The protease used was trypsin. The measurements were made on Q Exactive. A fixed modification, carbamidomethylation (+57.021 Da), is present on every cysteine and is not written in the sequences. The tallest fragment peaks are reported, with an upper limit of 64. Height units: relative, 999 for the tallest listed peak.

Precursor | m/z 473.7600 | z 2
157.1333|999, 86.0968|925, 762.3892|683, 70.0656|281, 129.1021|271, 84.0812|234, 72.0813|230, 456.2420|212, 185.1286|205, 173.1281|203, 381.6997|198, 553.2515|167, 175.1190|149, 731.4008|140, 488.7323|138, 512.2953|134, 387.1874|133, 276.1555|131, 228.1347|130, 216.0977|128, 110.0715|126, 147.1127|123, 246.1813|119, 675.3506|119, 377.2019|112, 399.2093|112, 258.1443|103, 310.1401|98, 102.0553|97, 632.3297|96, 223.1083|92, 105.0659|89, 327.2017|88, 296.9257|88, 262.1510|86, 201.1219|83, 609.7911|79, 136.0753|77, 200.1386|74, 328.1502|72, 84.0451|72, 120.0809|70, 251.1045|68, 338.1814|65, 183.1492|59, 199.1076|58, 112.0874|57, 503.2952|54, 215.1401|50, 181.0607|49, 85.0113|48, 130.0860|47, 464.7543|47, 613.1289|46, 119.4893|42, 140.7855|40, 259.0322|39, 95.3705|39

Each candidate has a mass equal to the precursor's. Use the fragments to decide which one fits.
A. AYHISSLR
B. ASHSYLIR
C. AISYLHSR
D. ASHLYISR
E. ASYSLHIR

Candidate C: AISYLHSR. Compare the matched b and y ions: 1 for A, 1 for B, 9 for C, 2 for D and 1 for E.

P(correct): 0.99
Peak assignments: 86.10 L/I immonium | 110.07 H immonium | 112.09 R-NH3 immonium | 136.08 Y immonium | 157.13 a2 | 173.13 int(IS-CO) | 175.12 y1 | 185.13 b2 | 201.12 int(IS) | 223.11 int(SY-CO) | 251.10 int(SY) | 262.15 y2 | 338.18 y5++ | 381.70 y6++ | 399.21 y3 | 464.75 parent-H2O++ | 512.30 y4 | 675.35 y5 | 762.39 y6